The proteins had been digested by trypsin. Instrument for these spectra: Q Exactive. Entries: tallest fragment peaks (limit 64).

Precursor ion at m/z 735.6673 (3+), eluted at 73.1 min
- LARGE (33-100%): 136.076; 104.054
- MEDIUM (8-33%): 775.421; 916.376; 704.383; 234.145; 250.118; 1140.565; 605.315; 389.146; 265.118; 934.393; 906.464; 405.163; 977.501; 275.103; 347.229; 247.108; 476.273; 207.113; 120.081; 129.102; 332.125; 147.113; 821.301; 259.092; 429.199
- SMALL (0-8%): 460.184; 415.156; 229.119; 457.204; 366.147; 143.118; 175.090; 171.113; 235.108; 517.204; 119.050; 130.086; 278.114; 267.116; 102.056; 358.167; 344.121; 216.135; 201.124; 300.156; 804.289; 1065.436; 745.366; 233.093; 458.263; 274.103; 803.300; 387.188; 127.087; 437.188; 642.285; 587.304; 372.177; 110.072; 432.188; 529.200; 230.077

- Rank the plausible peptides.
  EYGGAGGDNLMYAMAVEELSK
Estimated probability: 0.99
Also possible: nothing close

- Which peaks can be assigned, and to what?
  - 136.076: imm(Y)
- 104.054: imm(M)
- 775.421: y7
- 916.376: b10-H2O
- 704.383: y6
- 234.145: y2
- 1140.565: y10
- 605.315: y5
- 389.146: b4-H2O
- 265.118: a2
- 934.393: b10
- 906.464: y8
- 977.501: y9
- 275.103: b2-H2O
- 347.229: y3
- 476.273: y4
- 207.113: internal YA-CO
- 129.102: y1-H2O
- 332.125: b3-H2O
- 147.113: y1
- 821.301: b9
- 259.092: internal EE
- 429.199: internal AVEE
- 460.184: b5-H2O
- 229.119: internal VE
- 366.147: internal MYA
- 143.118: internal AV-CO
- 171.113: internal AV
- 235.108: internal YA
- 517.204: b6-H2O
- 130.086: y1-NH3
- 278.114: internal YGG
- 102.056: a1
- 344.121: internal GGDN
- 216.135: y2-H2O
- 201.124: internal LS
- 300.156: internal AVE
- 804.289: b9-NH3
- 1065.436: b11
- 458.263: y4-H2O
- 803.300: b9-H2O
- 437.188: internal YAMA
- 587.304: y5-H2O
- 372.177: internal EEL
- 230.077: internal DN

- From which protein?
  Cyclohex-1-ene-1-carbonyl-CoA dehydrogenase (bcd, A0A0B7GY05, Treponema phagedenis), residues 58 to 78.

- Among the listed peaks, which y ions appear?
  y1, y2, y3, y4, y5, y6, y7, y8, y9 and y10.

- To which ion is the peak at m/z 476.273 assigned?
  What appears at m/z 476.273 is y4, namely the last 4 residues (ELSK), charge 1+.